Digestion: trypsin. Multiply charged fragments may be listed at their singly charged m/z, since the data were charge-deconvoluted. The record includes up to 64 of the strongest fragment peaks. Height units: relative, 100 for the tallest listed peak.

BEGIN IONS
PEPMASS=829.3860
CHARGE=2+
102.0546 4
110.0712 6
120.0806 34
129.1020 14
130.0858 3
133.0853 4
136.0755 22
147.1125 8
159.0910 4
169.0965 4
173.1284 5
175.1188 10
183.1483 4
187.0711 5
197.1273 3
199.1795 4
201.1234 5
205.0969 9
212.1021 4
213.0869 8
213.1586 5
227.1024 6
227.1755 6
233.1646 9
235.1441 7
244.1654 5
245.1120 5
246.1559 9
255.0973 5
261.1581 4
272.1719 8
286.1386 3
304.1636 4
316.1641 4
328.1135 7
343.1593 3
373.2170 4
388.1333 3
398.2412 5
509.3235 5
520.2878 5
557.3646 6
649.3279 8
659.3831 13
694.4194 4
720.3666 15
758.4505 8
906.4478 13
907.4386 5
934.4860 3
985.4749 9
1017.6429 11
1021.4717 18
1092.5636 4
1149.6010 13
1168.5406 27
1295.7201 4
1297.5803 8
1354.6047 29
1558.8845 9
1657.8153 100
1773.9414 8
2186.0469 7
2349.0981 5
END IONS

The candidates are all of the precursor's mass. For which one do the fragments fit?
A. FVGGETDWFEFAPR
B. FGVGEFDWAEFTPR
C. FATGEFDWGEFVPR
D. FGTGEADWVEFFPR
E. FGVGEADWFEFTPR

B - FGVGEFDWAEFTPR. The b and y ion matches total 6 for A, 13 for B, 2 for C, 3 for D and 10 for E.

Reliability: secure, 99%
Labelled peaks: 120.0806 is Imm-F, 1354.6047 is y11, 1168.5406 is y9, 1021.4717 is y8, 720.3666 is y6, 906.4478 is y7, 175.1188 is y1, 205.0969 is b2, 272.1719 is y2, 1297.5803 is y10, 649.3279 is y5, 520.2878 is y4, 102.0546 is Imm-E, 373.2170 is y3, 304.1636 is b3, 159.0910 is Imm-W, 286.1386 is internal VGE, 343.1593 is internal GVGE